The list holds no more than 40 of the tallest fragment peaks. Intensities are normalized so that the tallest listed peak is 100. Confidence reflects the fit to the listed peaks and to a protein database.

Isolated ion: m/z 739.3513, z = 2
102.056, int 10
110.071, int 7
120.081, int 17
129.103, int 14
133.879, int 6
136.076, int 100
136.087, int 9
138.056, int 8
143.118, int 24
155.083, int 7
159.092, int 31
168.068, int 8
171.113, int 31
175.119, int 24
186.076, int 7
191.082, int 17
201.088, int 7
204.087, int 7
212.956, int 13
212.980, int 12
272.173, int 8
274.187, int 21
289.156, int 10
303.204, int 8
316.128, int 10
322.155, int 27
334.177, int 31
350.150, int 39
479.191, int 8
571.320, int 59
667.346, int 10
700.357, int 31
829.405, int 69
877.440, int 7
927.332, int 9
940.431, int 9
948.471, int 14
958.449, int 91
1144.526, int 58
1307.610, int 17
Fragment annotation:
175.119 y1
274.187 y2
571.320 y5
700.357 y6
829.405 y7
958.449 y8
1144.526 y9
171.113 b2
334.177 b3
940.431 y8-H2O
143.118 a2
201.088 int. AE
316.128 int. WE
322.155 int. YW-CO
350.150 int. YW
479.191 int. YWE
102.056 immonium E
136.076 immonium Y
159.092 immonium W
Proposed peptide: AVYWEEEPAEVR - confident, 99%
PTMs: none; Monoisotopic mass: 1476.6885 Da; Bond coverage: 8 of 11; Source protein: SEC23-interacting protein (SEC23IP, A0AAA9TNE8); Position in protein: 294-305; Order not shown by the fragments: A1-V2, P8-E10

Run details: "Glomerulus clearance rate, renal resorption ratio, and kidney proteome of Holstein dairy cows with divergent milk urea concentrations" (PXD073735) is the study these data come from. Biological source: Bos taurus. Experimental condition: strain: German Holstein; material: kidney cortex and medulla; medium: total mixed ration, 15% crude protein. The peptides come from proteins digested with trypsin. Measurements were performed with Q Exactive HF as the instrument.